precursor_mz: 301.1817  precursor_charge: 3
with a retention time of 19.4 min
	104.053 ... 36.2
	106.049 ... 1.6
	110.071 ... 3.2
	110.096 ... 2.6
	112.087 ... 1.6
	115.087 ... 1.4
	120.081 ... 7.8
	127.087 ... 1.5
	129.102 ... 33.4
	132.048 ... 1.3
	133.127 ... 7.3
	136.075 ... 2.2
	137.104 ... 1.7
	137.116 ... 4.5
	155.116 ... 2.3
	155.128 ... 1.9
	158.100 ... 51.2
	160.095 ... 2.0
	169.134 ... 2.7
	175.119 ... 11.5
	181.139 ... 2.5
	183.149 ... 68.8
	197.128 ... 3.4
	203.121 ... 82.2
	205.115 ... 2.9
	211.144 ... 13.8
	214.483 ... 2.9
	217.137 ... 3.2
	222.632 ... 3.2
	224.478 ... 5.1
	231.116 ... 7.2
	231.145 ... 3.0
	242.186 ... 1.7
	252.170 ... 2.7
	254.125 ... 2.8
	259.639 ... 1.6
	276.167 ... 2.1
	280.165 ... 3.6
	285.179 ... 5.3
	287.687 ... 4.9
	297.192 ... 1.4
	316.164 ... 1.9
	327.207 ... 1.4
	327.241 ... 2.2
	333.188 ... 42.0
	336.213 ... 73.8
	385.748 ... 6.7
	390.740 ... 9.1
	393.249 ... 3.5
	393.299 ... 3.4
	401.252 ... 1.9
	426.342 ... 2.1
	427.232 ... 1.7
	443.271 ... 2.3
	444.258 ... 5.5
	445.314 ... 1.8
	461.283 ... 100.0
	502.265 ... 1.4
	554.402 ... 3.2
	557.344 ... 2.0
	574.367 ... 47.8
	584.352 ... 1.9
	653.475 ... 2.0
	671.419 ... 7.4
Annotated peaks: 104.053 = imm M | 112.087 = imm R-NH3 | 169.134 = internal VP-CO | 175.119 = y1 | 183.149 = internal PI-CO | 197.128 = internal VP | 203.121 = a2 | 211.144 = internal PI | 222.632 = y4-NH3++ | 224.478 = y6+++ | 231.116 = b2 | 231.145 = y4++ | 242.186 = internal IK | 276.167 = y2 | 285.179 = b5++ | 287.687 = y5++ | 316.164 = y3-NH3 | 327.207 = y6-H2O++ | 333.188 = y3 | 336.213 = y6++ | 385.748 = y7++ | 443.271 = y4-H2O | 444.258 = y4-NH3 | 461.283 = y4 | 557.344 = y5-NH3 | 574.367 = y5 | 671.419 = y6
Sequence: MVPIKGTR
Confidence in the match: 0.99
Mods: none
Monoisotopic mass: 900.5215 Da
Precursor mass error: +2.0 ppm
Explained intensity: 75%
Bonds covered: 7 of 7
Protein: Zinc finger protein Pegasus (IKZF5, Q9H5V7)
Taxon: Homo sapiens
Measured neutral mass: 900.523 Da
Order taken from the database: none

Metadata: Sample organism: Homo sapiens. Sample details: extract: whole proteome; method: triplex SILAC (light/medium/heavy), basic reversed-phase fractionation, Q Exactive; silac mix: light DMSO, medium lenalidomide 1 uM, heavy lenalidomide 10 uM; fraction: 03. The protease used was trypsin. Fragmented using HCD.